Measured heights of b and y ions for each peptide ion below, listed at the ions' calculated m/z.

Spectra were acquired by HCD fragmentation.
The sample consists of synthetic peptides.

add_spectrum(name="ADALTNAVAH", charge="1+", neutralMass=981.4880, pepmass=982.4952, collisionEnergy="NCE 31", mz=np.array([156.0768,227.1139,258.1085,326.1823,371.1925,397.2194,472.2402,511.2623,586.2831,612.3100,657.3203,756.3887,796.4312]), h=np.array([849,849,350,420,130,470,150,260,150,310,999,340,200]), ion=["y1","y2","b3","y3","b4","y4","b5","y5","b6","y6","b7","b8","y8"])

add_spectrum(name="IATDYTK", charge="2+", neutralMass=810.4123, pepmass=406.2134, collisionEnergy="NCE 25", mz=np.array([147.1128,185.1284,248.1605,411.2238,526.2507,627.2985,698.3356]), h=np.array([60,340,120,190,80,999,899]), ion=["y1","b2","y2","y3","y4","y5","y6"])

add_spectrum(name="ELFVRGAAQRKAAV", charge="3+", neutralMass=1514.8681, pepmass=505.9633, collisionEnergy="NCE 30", mz=np.array([118.0863,189.1234,243.1339,514.3096,544.3566,563.8438,628.8647,637.3780,664.3833,672.4152,693.9200,699.9019,743.4523]), h=np.array([70,58,81,46,12,151,116,999,58,23,174,256,35]), ion=["y1","y2","b2","y10²⁺","y5","y11²⁺","b11²⁺","y12²⁺","b12²⁺","y6","y13²⁺","b13²⁺","y7"])

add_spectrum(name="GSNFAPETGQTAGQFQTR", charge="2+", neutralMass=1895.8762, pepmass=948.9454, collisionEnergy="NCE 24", mz=np.array([175.1190,259.1037,276.1666,404.2252,406.1721,477.2092,551.2936,679.3522,703.3046,710.8444,736.3737,746.3630,804.3522,807.4108,819.8972,908.4584,989.4323,1036.5171,1090.4800,1093.5385,1161.5171,1194.5862,1323.6288,1346.5972,1420.6815,1491.7186]), h=np.array([40,90,60,60,130,370,80,20,20,789,140,170,40,90,20,130,20,40,10,150,20,120,30,20,999,130]), ion=["y1","b3","y2","y3","b4","b5","y4","y5","b7","y13²⁺","y6","y14²⁺","b8","y7","y15²⁺","y8","b10","y9","b11","y10","b12","y11","y12","b14","y13","y14"])

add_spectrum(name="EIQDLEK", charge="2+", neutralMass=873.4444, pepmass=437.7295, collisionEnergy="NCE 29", mz=np.array([147.1128,243.1339,276.1554,316.6661,389.2395,504.2664,632.3250]), h=np.array([999,80,290,60,340,659,639]), ion=["y1","b2","y2","y5²⁺","y3","y4","y5"])

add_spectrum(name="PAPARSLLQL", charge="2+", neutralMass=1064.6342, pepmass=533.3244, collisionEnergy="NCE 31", mz=np.array([132.1019,169.0972,260.1605,347.2057,403.7478,449.2794,467.7771,693.4042,800.4988,806.4883,897.5516,934.5469,968.5887]), h=np.array([90,330,50,30,40,100,60,90,30,190,999,50,170]), ion=["y1","b2","y2","b7²⁺","b8²⁺","y8²⁺","b9²⁺","b7","y7","b8","y8","b9","y9"])

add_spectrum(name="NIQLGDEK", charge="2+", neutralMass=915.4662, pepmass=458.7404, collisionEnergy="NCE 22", mz=np.array([147.1128,228.1343,276.1554,345.1768,356.1928,391.1823,401.7189,448.2038,469.2769,561.2878,641.3253,689.3464,802.4305]), h=np.array([40,310,150,30,130,20,100,190,40,310,20,999,30]), ion=["y1","b2","y2","y6²⁺","b3","y3","y7²⁺","y4","b4","y5","b6","y6","y7"])

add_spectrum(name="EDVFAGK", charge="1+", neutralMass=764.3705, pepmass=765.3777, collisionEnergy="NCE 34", mz=np.array([147.1128,204.1343,245.0768,275.1714,344.1452,422.2398,491.2137,521.3082,562.2507,636.3351]), h=np.array([280,599,899,979,999,699,210,360,70,90]), ion=["y1","y2","b2","y3","b3","y4","b4","y5","b5","y6"])

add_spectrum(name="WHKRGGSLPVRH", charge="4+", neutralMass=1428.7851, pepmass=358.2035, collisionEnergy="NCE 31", mz=np.array([156.0768,236.8099,254.6532,312.1779,324.1455,354.7112,361.6959,369.5562,405.2119,411.2463,415.2425,425.5791,461.7539,489.7832,508.2990,553.8307,621.3831,708.4152,809.4165]), h=np.array([400,20,549,420,150,290,10,519,160,509,440,20,180,30,999,200,10,30,10]), ion=["y1","y6³⁺","y4²⁺","y2","b2","y6²⁺","b6²⁺","y10³⁺","b7²⁺","y3","y11³⁺","b11³⁺","b8²⁺","y9²⁺","y4","y10²⁺","y5","y6","b7"])

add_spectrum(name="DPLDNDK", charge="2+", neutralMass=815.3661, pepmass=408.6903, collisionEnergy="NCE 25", mz=np.array([147.1128,213.0870,262.1397,302.6505,326.1711,351.1768,376.1827,441.1980,491.2096,555.2409,604.2937,670.2679,701.3464]), h=np.array([90,190,50,50,80,999,140,30,629,30,789,20,70]), ion=["y1","b2","y2","y5²⁺","b3","y6²⁺","y3","b4","y4","b5","y5","b6","y6"])

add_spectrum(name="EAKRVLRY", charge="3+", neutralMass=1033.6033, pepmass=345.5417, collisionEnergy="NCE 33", mz=np.array([182.0812,338.1823,349.2214,353.7216,417.7690,427.2720,451.2664,453.2876,550.3348,697.4355]), h=np.array([130,415,26,869,999,402,830,636,532,13]), ion=["y1","y2","b6²⁺","y5²⁺","y6²⁺","b7²⁺","y3","y7²⁺","y4","b6"])